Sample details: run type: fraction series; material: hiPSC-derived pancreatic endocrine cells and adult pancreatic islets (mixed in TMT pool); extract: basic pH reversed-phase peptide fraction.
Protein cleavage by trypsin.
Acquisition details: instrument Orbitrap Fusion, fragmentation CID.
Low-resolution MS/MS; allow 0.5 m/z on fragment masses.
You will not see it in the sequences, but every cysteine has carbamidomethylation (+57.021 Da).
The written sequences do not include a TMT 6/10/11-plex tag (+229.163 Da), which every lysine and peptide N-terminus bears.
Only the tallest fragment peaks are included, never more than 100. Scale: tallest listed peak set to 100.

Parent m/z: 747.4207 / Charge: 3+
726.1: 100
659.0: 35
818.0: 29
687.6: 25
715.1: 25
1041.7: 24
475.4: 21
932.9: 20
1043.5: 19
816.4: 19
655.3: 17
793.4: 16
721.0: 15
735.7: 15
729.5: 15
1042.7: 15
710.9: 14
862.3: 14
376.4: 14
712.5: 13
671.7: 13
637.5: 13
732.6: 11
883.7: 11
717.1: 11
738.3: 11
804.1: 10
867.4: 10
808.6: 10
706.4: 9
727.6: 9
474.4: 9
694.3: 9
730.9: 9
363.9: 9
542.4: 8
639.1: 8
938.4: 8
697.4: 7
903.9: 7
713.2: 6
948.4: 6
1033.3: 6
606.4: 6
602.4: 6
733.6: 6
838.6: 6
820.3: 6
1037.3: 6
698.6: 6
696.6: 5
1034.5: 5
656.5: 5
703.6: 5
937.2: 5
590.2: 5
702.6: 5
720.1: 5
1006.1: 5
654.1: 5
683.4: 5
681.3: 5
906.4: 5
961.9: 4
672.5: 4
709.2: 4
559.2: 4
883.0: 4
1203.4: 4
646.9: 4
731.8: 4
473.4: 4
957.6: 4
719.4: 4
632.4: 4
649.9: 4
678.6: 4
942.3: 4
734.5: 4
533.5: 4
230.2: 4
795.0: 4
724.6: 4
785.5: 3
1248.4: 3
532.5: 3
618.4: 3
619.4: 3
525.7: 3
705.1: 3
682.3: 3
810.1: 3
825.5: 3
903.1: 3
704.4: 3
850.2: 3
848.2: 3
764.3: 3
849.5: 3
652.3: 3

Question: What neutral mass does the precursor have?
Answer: (m/z − 1.00728) × 3 = 2239.240 Da.

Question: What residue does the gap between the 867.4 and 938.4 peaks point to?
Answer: That is a gap of 71.0, so it matches alanine (A) (residue mass 71.0).

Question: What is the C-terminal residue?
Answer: The residue is arginine (R).

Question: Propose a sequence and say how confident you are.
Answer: AQLLPDAVCTSEPKPR
Probability correct: 99%
Alternative assignments: none

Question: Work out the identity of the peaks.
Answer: y4++ = 363.9 | b3 = 542.4 | y8++ = 602.4 | b4-H2O = 637.5 | b4 = 655.3 | b4 isotope = 656.5 | y10++ = 687.6 | y4 = 726.1 | y12++ = 793.4 | b6 = 867.4 | b7 = 938.4 | y7 = 1043.5